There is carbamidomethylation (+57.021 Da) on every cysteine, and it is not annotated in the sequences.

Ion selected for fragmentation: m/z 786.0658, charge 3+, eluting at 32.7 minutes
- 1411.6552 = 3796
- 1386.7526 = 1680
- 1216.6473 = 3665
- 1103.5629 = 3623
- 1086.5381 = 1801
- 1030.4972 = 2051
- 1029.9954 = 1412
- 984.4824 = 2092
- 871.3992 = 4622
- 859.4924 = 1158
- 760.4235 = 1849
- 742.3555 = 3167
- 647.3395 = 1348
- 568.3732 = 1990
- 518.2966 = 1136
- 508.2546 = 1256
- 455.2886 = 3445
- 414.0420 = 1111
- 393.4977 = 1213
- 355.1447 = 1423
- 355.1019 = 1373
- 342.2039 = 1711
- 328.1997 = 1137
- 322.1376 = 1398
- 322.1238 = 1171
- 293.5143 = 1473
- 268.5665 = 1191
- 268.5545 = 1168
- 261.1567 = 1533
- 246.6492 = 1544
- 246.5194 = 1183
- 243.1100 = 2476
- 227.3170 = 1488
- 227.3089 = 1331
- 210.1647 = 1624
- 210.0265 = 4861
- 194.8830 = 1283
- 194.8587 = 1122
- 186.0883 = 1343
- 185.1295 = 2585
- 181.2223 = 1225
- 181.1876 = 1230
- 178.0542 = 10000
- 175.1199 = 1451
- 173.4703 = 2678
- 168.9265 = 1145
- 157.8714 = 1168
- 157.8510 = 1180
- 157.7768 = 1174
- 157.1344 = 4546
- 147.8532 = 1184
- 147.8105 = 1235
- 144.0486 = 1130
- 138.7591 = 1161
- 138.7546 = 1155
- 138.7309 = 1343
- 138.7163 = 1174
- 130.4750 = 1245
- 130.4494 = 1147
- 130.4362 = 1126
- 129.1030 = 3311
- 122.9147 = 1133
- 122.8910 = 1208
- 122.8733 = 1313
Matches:
1. AIIDKEFKPSNEIESFFADR: 90%
Modified residues: none
Chemical formula: C107H162N26O34
Precursor mass error: +0.4 ppm
Intensity explained: 25%
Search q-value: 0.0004
Neutral mass: 2355.176 Da
Residues whose order the peaks leave open: A1-I2, D4-K8, P9-E12, S15-F16, F17-D19
Assigned peaks: 871.3992 = y7 | 157.1344 = a2 | 1411.6552 = y12 | 742.3555 = y6 | 185.1295 = b2 | 984.4824 = y8 | 1030.4972 = y17^2 M+1 | 1086.5381 = y18^2 | 342.2039 = int. IID | 175.1199 = y1 | 1029.9954 = y17^2 | 508.2546 = y4

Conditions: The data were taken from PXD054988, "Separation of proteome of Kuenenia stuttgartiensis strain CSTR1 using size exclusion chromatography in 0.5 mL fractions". Species: Candidatus Kuenenia stuttgartensis. Experimental condition: run type: fraction series; strain: CSTR1; material: cell extract; extract: size exclusion fraction F4 (0.5 mL); fraction: F4. The sample was digested using trypsin. The fragmentation method was HCD, and the measurements were made on Orbitrap Fusion.